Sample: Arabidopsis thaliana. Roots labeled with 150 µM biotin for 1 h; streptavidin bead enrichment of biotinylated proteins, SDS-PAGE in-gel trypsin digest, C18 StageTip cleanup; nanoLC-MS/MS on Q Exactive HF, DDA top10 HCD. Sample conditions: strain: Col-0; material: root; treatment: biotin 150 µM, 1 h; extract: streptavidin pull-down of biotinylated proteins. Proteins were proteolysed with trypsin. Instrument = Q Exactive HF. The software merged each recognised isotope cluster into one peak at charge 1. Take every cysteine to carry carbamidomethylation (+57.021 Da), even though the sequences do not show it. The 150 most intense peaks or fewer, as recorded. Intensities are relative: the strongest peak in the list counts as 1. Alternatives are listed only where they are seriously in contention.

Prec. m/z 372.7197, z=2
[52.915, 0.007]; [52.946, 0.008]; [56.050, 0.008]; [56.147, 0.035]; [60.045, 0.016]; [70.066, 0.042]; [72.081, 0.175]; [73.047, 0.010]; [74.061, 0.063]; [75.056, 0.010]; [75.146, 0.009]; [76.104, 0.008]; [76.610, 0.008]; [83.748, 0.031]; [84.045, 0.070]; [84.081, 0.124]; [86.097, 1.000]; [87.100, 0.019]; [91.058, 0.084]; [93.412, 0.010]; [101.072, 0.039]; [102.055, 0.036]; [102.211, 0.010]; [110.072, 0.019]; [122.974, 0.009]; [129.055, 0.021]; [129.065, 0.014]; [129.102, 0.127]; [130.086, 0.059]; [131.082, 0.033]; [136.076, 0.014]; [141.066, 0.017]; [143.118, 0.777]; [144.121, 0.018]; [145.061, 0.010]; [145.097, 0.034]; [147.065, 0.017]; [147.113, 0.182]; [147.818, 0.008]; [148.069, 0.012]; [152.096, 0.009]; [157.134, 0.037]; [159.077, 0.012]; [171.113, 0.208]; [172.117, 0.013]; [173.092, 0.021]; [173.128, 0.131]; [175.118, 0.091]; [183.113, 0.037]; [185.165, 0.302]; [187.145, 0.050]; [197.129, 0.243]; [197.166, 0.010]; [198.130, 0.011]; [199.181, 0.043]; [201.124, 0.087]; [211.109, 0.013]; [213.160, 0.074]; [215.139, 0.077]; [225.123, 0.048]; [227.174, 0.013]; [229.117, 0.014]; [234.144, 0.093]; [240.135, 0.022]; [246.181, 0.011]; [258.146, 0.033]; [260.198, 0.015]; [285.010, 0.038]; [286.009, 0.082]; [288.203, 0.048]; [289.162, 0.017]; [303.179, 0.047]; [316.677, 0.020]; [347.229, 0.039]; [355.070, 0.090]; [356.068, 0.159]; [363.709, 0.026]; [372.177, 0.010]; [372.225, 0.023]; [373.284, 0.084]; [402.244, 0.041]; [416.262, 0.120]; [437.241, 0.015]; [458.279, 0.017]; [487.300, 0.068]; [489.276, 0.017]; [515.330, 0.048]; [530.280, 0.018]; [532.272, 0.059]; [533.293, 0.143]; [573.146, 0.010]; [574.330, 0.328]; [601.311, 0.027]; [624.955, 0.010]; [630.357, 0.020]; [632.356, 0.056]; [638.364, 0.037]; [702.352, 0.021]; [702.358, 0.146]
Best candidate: GLSALQR
Assignment confidence: 95%
Chemical formula: C31H57N11O10
Calculated monoisotopic mass: 743.4290 Da
Mass error: -5.6 ppm
Stretches of unproven order: G1-L2
Interpreted peaks: 86.10 -> imm L/I, 143.12 -> a2, 574.33 -> y5, 171.11 -> b2, 173.13 -> LS-CO internal, 416.26 -> y3, 175.12 -> y1, 201.12 -> LS internal, 84.05 -> imm Q-NH3, 487.30 -> y4, 303.18 -> y2, 101.07 -> imm Q, 183.11 -> LS-H2O internal, 258.15 -> b3, 131.08 -> SA-CO internal, 240.14 -> b3-H2O, 87.10 -> imm L/I+i, 144.12 -> a2+i, 141.07 -> SA-H2O internal, 60.05 -> imm S, 172.12 -> b2+i, 159.08 -> SA internal